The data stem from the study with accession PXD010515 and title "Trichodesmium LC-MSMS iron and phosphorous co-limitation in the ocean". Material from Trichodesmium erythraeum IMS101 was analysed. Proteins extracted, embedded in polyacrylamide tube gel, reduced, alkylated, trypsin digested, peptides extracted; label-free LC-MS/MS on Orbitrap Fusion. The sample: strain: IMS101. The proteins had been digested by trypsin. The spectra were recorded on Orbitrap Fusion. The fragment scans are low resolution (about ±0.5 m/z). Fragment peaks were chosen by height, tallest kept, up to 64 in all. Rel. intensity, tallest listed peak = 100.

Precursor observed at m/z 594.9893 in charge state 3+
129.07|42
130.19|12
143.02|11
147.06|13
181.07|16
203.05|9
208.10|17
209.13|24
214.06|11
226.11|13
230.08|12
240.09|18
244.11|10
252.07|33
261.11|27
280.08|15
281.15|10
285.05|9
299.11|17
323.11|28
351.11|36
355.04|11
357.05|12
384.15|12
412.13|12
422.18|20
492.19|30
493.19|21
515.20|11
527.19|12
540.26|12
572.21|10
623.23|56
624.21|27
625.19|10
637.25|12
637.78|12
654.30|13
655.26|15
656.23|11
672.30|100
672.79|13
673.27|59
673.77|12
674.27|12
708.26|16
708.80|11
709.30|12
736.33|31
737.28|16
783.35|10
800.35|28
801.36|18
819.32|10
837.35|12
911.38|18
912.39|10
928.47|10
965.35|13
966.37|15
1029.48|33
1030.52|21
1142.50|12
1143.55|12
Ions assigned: y1+ 147.06, y2+ 261.11, y6+ 672.30, y7+ 800.35, y8+ 928.47, y9+ 1029.48, y9++ 515.20, y10+ 1142.50, y10++ 572.21, y11++ 637.25, y12++ 672.79, y13++ 708.26, b2+ 226.11, y1-H2O+ 129.07, y2-NH3+ 244.11, y6-H2O+ 654.30, y6-NH3+ 655.26, y7-NH3+ 783.35, b2-H2O+ 208.10, b2-NH3+ 209.13, b3-NH3+ 280.08, b4-NH3+ 351.11, b5-NH3+ 422.18, b7-H2O+ 623.23, b8-H2O+ 736.33, b10++ or b6-H2O+ 492.19, b7-H2O+ isotope 624.21, b8-H2O+ isotope 737.28, y7+ isotope 801.36, y9+ isotope 1030.52
Best match: QPAAAAMLTQKPSNINK
ID confidence: 99%
Formula: C76H131N23O24S | Bonds covered: 11 of 16 | Protein's organism: Trichodesmium erythraeum | Order not fixed by the main ion series: Q1-P2, P12-I15